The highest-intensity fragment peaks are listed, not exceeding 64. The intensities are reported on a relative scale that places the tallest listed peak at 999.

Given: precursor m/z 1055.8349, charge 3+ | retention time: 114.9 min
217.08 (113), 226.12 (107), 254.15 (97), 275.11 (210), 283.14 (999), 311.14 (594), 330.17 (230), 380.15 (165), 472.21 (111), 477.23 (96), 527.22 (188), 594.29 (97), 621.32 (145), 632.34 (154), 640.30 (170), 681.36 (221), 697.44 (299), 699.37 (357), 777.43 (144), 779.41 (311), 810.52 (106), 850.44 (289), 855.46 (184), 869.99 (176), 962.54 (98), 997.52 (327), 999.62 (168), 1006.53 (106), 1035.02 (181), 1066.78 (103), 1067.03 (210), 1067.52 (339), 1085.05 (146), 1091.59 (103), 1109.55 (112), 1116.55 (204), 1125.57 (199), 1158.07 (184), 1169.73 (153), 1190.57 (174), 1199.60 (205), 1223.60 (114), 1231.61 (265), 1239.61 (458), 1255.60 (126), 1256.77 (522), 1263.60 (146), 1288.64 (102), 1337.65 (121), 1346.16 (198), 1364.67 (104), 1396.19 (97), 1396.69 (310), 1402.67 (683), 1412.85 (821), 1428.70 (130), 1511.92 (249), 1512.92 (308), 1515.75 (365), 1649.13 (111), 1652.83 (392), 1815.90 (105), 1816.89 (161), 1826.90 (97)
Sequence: FYTDLFM(ox)VGM(ox)LYHLYNQFAFNTLER [confident]
Modifications: oxidation on M7 and oxidation on M10; Elemental formula: C149H209N33O40S2; Theoretical neutral mass: 3164.4776 Da; Precursor mass error: +1.7 ppm; Protein: Sugar phosphate transporter domain-containing protein (CHLRE_01g045550v5, A8HN02); Precursor neutral mass: 3164.483 Da; Stretches of unproven order: F1-Y2, T3-D4, F6-M7, G9-L11, N21-R25
Ions assigned:
a2: 283.14
b2: 311.14
int. TDL: 330.17
int. YTD: 380.15
int. TDLF: 477.23
b4: 527.22
y5: 632.34
b5: 640.30
y6: 779.41
y7: 850.44
y8: 997.52
y17-CH4SO^2: 1035.02
y17^2: 1067.03
y18^2: 1116.55
y9: 1125.57
y20-CH4SO^2: 1231.61
y10: 1239.61
y20^2: 1263.60
y11: 1402.67
y12: 1515.75
y13: 1652.83
y14: 1815.90
y14 isotope: 1816.89

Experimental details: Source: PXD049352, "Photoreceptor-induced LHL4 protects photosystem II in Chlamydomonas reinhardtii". Material from Chlamydomonas reinhardtii was analysed. Mildly lysed cells crosslinked with DMTMM, thylakoids purified and separated by BN-PAGE; LHL4 bands excised, re-crosslinked, in-gel digested; 180 min LC gradient, Orbitrap Exploris 480, stepped HCD, charge 3-8. The proteins underwent trypsin digestion. Instrument: Orbitrap Exploris 480.